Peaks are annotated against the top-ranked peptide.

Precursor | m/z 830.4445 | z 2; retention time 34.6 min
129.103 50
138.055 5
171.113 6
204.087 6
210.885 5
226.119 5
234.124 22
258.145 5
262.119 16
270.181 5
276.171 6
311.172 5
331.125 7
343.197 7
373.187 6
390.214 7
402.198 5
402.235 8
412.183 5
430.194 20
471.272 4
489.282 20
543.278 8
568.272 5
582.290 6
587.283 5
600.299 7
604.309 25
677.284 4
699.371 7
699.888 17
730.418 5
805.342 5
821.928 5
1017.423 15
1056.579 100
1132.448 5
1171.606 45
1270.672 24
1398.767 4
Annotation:
730.418: y7
1056.579: y10
1171.606: y11
1270.672: y12
1398.767: y13
699.888: y13^2
262.119: b2
390.214: b3
489.282: b4
604.309: b5
373.187: b3-17
471.272: b4-18
587.283: b5-17
234.124: a2
821.928: precursor-17^2
171.113: int(GI)
226.119: int(PQ)
270.181: int(GIV)
276.171: int(FK)
343.197: int(KVD)
Putative IDs:
1. NFKVDPQTGIVNTAR	good
Calculated monoisotopic mass: 1658.8740 Da
Precursor error: +0.3 ppm
Share of listed intensity explained: 64%
Cleavages seen: 5 of 14
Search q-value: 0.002
Stretches of unproven order: N1-F2, P6-T8, G9-R15

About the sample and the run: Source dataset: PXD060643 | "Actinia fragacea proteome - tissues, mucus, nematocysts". The biological material was derived from Actinia fragacea. Digestion enzyme: trypsin. The mass spectrometer used was Q Exactive HF, with HCD as the fragmentation method.